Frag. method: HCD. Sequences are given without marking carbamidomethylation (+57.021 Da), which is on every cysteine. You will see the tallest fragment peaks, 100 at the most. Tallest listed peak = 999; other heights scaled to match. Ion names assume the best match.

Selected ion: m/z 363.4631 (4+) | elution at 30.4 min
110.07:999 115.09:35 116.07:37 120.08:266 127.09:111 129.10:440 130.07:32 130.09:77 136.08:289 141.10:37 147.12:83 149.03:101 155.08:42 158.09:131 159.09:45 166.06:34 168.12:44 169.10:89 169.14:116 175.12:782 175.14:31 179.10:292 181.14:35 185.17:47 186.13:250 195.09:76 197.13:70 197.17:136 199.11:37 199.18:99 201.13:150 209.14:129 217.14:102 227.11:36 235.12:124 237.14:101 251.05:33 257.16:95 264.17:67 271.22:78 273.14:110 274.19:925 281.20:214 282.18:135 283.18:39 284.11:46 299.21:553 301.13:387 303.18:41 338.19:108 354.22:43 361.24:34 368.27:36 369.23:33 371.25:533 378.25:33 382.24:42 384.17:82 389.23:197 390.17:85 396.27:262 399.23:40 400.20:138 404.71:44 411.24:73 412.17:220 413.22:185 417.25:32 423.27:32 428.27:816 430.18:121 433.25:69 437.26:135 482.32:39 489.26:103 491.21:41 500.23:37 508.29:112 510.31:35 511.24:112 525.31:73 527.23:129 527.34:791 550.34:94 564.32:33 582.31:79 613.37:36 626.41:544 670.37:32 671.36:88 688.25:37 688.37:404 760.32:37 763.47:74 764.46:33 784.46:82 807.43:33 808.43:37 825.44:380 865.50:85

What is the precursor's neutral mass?
It is 1449.823 Da, since (m/z − 1.00728) × 4 gives that value.

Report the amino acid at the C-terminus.
R = arginine.

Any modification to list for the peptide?
The answer is no.

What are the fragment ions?
imm H 110.07; internal GP-CO 127.09; imm Y 136.08; b3-H2O++ 141.10; internal GP 155.08; y1-NH3 158.09; b2-H2O 168.12; b2-NH3 169.10; internal PV-CO 169.14; y1 175.12; b2 186.13; internal PV 197.13; internal PE-CO 199.11; internal HV-CO 209.14; internal PE 227.11; internal HV 237.14; y2-NH3 257.16; y5++ 264.17; a3 271.22; internal YH-CO 273.14; y2 274.19; b3-H2O 281.20; b3-NH3 282.18; b3 299.21; internal YH 301.13; y3-NH3 354.22; a4 368.27; y3 371.25; b4-H2O 378.25; y7++ 382.24; internal PEY 390.17; b4 396.27; internal YHV 400.20; b7-NH3++ 404.71; y4-NH3 411.24; internal EYH-H2O 412.17; b7++ 413.22; y4 428.27; internal EYH 430.18; y5-NH3 510.31; b5 525.31; internal PEYH 527.23; y5 527.34; y6 626.41; b6-H2O 670.37; b6 688.37; y7 763.47; b7-H2O 807.43; b7 825.44

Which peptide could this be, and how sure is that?
#1 KGLPEYHVVGPVR (99%)

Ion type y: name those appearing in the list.
y1, y2, y3, y4, y5, y6 and y7.

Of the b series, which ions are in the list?
b2, b3, b4, b5, b6 and b7.

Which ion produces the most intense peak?
For m/z 110.07, the assignment is imm H: the immonium ion of histidine.